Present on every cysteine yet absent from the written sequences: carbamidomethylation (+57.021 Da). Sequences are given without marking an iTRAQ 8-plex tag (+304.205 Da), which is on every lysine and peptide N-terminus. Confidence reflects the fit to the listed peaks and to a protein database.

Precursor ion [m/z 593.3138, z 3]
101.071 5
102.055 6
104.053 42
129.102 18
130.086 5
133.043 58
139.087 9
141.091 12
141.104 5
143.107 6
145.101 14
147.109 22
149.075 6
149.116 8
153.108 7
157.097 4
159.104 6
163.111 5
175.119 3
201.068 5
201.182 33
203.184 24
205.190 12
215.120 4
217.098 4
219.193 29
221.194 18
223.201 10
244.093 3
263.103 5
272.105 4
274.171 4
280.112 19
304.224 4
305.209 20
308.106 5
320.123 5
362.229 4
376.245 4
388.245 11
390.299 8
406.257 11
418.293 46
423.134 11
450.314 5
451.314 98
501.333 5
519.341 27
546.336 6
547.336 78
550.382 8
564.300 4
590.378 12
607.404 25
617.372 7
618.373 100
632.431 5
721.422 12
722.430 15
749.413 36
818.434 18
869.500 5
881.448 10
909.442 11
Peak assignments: y1 +K = 451.314, y2 +V = 550.382, y3 +G = 607.404, y4 +D = 722.430, y5 +F = 869.500, b1 +L = 418.293, b2 +E = 547.336, b3 +A = 618.373, b4 +M = 749.413, b5 +C = 909.442, a1 = 390.299, a2 = 519.341, a3 = 590.378, a4 = 721.422, a5 = 881.448, GV-CO internal = 129.102, GV internal = 157.097, CF-CO internal = 280.112, CF internal = 308.106, FDG internal = 320.123, CFD internal = 423.134, Imm-E = 102.055, Imm-M = 104.053, Imm-C(cam) = 133.043, cleaved tag = 305.209
Rank 1: LEAMCFDGVK
Chance of being right: 99%
Molecular formula: C64[13C]14H128N18[15N]2O22S2
Error: -9.4 ppm
Neutral mass: 1776.920 Da
Order taken from the database: none

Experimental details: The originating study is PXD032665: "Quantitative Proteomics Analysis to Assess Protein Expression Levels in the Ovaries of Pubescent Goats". Taxon: Capra hircus. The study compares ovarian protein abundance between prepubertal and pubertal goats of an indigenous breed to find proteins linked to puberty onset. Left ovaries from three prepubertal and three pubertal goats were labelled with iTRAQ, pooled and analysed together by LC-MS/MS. Proteins were proteolysed with trypsin. The mass spectrometer used for acquisition was Q Exactive HF.